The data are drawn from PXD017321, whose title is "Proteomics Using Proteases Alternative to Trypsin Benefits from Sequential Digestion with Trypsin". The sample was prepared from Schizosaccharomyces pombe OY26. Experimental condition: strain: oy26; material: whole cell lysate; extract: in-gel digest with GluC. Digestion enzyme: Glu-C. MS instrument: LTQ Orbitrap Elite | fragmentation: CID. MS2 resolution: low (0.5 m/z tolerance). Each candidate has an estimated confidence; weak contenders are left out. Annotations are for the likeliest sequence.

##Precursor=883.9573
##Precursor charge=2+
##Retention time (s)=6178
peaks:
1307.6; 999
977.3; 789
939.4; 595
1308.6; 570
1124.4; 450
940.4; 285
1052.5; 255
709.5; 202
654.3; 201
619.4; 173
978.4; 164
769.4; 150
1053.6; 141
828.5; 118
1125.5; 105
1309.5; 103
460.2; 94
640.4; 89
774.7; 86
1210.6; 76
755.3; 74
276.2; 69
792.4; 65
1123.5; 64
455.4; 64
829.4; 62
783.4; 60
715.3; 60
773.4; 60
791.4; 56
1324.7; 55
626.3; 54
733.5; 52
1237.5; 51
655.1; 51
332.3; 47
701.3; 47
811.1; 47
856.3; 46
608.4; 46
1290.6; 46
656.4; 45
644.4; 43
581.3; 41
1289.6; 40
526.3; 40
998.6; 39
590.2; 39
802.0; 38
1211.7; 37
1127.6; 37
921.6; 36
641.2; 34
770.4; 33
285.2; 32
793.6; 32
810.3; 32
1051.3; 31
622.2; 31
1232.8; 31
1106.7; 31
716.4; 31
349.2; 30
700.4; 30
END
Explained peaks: y2+ = 285.2, b3+ = 332.3, b4+ = 460.2, y5+ = 526.3, y6-H2O+ = 622.2, b6-H2O+ = 626.3, y6+ = 640.4, y6+ M+1 = 641.2, b6+ = 644.4, y13++ = 654.3, y14-H2O++ = 709.5, b7+ = 715.3, b7+ M+1 = 716.4, y7+ = 769.4, y7+ M+1 = 770.4, b8+ = 828.5, b8+ M+1 = 829.4, y9+ = 939.4, y9+ M+1 = 940.4, b10+ = 998.6, y10+ = 1052.5, y10+ M+1 = 1053.6, y11+ = 1123.5, b11+ = 1127.6, y12+ = 1210.6, y12+ M+1 = 1211.7, y13-H2O+ = 1289.6, y13-NH3+ = 1290.6, y13+ = 1307.6, y13+ M+1 = 1308.6
First choice: ALFQPSALGLENAGIHE - 0.99
PTMs: none
Formula: C79H123N21O25
Theoretical neutral mass: 1765.8999 Da
Share of listed intensity explained: 59%
Protein match: Actin (act1, P10989)
Residues: 260-276
Measured neutral mass: 1765.900 Da